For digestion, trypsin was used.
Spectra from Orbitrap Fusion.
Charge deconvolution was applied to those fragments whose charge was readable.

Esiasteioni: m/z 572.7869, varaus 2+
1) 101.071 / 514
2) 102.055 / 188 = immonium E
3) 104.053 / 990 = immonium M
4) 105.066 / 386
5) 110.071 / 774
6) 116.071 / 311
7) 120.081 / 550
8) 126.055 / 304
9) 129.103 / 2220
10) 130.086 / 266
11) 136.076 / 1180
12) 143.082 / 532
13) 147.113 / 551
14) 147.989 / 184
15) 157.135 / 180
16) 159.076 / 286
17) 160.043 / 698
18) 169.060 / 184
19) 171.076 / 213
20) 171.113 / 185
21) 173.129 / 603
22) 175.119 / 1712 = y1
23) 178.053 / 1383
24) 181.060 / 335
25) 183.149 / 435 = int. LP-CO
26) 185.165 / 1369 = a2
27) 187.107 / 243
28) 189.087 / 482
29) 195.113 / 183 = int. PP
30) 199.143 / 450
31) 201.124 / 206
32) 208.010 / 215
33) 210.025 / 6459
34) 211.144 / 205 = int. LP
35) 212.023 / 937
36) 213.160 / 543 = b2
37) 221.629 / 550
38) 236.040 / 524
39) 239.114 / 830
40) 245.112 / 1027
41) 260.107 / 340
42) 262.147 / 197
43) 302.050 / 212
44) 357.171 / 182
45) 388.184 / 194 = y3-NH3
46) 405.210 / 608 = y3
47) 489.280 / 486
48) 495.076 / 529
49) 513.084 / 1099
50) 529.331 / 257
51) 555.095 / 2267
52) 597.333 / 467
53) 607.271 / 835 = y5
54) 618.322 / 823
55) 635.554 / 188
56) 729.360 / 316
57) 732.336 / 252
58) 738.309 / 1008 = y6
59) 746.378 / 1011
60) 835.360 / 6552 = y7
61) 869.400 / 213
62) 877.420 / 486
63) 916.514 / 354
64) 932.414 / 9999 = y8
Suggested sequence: VLPPMSDTER
Assignment confidence: 0.99
Modifications: none | Measured neutral mass: 1143.559 Da